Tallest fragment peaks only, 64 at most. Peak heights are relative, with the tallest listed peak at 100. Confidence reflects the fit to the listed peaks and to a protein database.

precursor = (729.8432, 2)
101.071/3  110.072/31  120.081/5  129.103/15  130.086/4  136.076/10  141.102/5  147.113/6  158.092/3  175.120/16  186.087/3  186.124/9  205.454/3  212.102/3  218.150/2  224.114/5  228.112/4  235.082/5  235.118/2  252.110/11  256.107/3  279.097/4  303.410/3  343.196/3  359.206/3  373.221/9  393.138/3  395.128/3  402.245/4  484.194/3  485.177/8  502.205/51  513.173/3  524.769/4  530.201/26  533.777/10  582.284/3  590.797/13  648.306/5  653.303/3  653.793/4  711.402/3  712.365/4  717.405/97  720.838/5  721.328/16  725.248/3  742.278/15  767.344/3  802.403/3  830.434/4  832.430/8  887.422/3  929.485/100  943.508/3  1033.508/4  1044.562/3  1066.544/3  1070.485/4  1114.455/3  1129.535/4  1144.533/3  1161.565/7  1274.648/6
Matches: {"YDNHPDPAFGVAR": 0.99}
PTMs: none
Elemental formula: C65H91N19O20
Precursor mass error: +2.1 ppm
Bonds covered: 9 of 12
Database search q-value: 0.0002
Neutral mass: 1457.672 Da
Residues the ladder does not order: P7-F9, V11-A12
Fragment assignments: Imm-H (110.07); Imm-F (120.08); Imm-Y (136.08); y1-NH3 (158.09); y1 (175.12); internal NH-CO (224.11); internal HP (235.12); internal NH (252.11); b2 (279.10); y7++ (359.21); b3 (393.14); y4 (402.25); a4 (502.21); b4-NH3 (513.17); y10-H2O++ (524.77); b4 (530.20); y10++ (533.78); y11-NH3++ (582.28); y11++ (590.80); y12++ (648.31); y7 (717.41); precursor-H2O++ (720.84); precursor-NH3++ (721.33); b6-NH3 (725.25); b6 (742.28); y8 (832.43); y9 (929.49); y10 (1066.54); b10 (1114.46)

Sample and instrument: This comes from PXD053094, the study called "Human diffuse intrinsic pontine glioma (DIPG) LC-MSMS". Species: Homo sapiens. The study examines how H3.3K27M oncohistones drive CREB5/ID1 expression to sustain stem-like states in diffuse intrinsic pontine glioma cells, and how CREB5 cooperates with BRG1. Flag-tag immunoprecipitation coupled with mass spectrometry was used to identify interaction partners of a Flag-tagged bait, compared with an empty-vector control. The sample: material: anti-Flag immunoprecipitate from whole-cell lysate; extract: Flag affinity pull-down, SDS-PAGE gel bands. Protease used: trypsin. Note that the data were acquired on Q Exactive HF with HCD fragmentation.